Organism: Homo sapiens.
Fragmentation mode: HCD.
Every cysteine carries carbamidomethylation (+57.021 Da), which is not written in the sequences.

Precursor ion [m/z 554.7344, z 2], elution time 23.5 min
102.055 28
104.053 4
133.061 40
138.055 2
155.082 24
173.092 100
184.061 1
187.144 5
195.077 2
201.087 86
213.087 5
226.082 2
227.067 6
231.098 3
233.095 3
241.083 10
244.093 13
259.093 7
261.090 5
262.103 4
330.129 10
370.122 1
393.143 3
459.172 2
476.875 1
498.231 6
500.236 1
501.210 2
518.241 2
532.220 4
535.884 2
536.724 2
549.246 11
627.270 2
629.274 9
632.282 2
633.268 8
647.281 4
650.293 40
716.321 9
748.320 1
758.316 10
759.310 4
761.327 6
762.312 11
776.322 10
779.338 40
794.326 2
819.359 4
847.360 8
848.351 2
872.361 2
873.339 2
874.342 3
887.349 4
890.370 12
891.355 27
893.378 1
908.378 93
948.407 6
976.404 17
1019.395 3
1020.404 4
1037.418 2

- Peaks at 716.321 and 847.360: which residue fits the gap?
  They sit 131.039 apart, and that matches methionine (M) (residue mass 131.040).

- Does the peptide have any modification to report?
  No.

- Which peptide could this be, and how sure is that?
  AEEETRMEN
Match probability: 99%

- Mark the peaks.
  102.06 imm E, 104.05 imm M, 133.06 y1, 173.09 a2, 201.09 b2, 213.09 int. ET-H2O, 231.10 int. ET, 233.10 int. ME-CO, 241.08 int. EE-H2O, 244.09 y2-H2O, 259.09 int. EE, 261.09 int. ME, 262.10 y2, 330.13 b3, 393.14 y3, 459.17 b4, 518.24 int. ETRM, 532.22 y4-NH3, 549.25 y4, 632.28 y5-H2O, 633.27 y5-NH3, 650.29 y5, 716.32 b6, 761.33 y6-H2O, 762.31 y6-NH3, 779.34 y6, 847.36 b7, 890.37 y7-H2O, 891.36 y7-NH3, 908.38 y7, 948.41 a8, 976.40 b8, 1020.40 y8-NH3, 1037.42 y8

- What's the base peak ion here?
  The ion observed at m/z 173.092 is a2. It represents the first 2 residues (AE), charge 1+, minus CO.

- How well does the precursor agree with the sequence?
  theoretical_mz=554.7324; error=+3.6 ppm.

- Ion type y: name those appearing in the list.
  y1, y2, y3, y4, y5, y6, y7 and y8.